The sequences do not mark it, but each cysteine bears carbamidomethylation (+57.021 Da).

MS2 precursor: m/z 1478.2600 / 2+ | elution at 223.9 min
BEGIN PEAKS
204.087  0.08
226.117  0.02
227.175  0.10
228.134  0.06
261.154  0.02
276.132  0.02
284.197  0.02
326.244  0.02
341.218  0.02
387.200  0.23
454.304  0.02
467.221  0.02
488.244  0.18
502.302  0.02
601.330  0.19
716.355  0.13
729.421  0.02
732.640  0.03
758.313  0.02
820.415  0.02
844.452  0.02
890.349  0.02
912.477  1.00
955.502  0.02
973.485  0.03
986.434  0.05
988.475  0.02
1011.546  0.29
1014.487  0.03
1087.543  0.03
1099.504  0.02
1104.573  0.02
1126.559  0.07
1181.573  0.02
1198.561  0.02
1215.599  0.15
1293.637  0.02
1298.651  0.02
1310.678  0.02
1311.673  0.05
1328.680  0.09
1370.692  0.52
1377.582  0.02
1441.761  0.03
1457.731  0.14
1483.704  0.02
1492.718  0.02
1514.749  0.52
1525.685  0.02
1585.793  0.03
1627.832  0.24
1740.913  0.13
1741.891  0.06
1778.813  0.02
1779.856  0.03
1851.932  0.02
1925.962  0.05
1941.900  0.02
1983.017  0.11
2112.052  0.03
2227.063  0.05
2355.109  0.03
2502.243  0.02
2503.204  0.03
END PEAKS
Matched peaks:
  912.477 y8
  1514.749 y14
  1370.692 y12
  1011.546 y9
  1627.832 y15
  387.200 y3
  601.330 y5
  488.244 y4
  1215.599 b11
  1457.731 y13
  1740.913 y16
  716.355 y6
  1983.017 y19
  227.175 b2
  1328.680 b12
  1126.559 y10
  228.134 internal-VQ
  1925.962 y18
  2227.063 y21
  1311.673 b12-NH3
  1441.761 b13
  2355.109 y22
  973.485 b8
  1087.543 b10
  2112.052 y20
  1585.793 b15
  454.304 b4
  1198.561 b11-NH3
  844.452 b7
  729.421 b6
  284.197 internal-LLG
  1851.932 y17-NH3
  1310.678 b12-H2O
  341.218 internal-LVQ
  2502.243 y23
  276.132 internal-QF
  955.502 b8-H2O
  326.244 b3
Hits: {"LLVQFQDEGGQLLGSPFDVPVDITPDR": 0.99}
Theoretical neutral mass: 2954.5026 Da | Bond coverage: 21 of 26 | Protein match: Notchless protein homolog 1 (NLE1, Q9NVX2) | Protein positions: 17-43 | Protein's organism: Homo sapiens | Observed mass: 2954.505 Da

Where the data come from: The sample is from Homo sapiens. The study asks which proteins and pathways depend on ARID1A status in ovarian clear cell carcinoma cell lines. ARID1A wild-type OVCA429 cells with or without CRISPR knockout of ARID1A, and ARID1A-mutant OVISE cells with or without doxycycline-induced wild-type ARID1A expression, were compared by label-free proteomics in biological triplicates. Sample details: strain: OVISE; material: cultured cells; genotype: ARID1A mutant with tet-inducible wild-type ARID1A; treatment: vehicle (DMSO); time: 96 h; medium: RPMI 1640 with 10% fetal calf serum. Proteins were subjected to digestion with trypsin. Fragmented by HCD.